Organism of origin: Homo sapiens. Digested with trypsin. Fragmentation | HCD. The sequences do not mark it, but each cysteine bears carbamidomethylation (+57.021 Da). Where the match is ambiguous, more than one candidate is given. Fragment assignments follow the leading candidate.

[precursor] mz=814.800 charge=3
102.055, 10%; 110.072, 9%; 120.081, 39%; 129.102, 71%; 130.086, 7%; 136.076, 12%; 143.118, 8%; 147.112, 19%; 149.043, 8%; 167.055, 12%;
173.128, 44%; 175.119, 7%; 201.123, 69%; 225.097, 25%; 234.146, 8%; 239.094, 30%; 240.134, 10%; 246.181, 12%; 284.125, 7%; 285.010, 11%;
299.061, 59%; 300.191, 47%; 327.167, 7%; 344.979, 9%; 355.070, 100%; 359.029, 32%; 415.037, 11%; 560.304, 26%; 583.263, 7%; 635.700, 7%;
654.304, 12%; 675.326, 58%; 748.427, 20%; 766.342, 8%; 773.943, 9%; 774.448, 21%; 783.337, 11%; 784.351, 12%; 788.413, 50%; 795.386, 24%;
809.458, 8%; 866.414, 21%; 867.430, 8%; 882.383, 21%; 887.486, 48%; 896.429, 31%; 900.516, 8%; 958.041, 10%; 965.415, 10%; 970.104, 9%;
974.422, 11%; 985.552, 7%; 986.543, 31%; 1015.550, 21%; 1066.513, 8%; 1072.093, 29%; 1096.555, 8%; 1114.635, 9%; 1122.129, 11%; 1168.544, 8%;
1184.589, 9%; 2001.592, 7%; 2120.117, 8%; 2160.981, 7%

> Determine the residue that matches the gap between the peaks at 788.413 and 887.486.
Gap 99.073: valine (V), residue mass 99.068.

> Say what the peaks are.
147.11 [y1] | 246.18 [y2] | 560.30 [y5] | 675.33 [y6] | 788.41 [y7] | 887.49 [y8] | 986.54 [y9] | 1114.64 [y10] | 958.04 [y17(2+)] | 1015.55 [y18(2+)] | 1072.09 [y19(2+)] | 201.12 [b2] | 300.19 [b3] | 985.55 [b9] | 129.10 [y1-H2O] | 130.09 [y1-NH3] | 173.13 [a2] | 102.06 [immonium E]

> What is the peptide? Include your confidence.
{"SLVLDTKDLTIEKVVIN[+0.9840]GQEVK": 0.99}

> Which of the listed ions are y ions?
y1, y2, y5, y6, y7, y8, y9, y10, y17, y18 and y19.

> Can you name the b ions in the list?
b2, b3 and b9.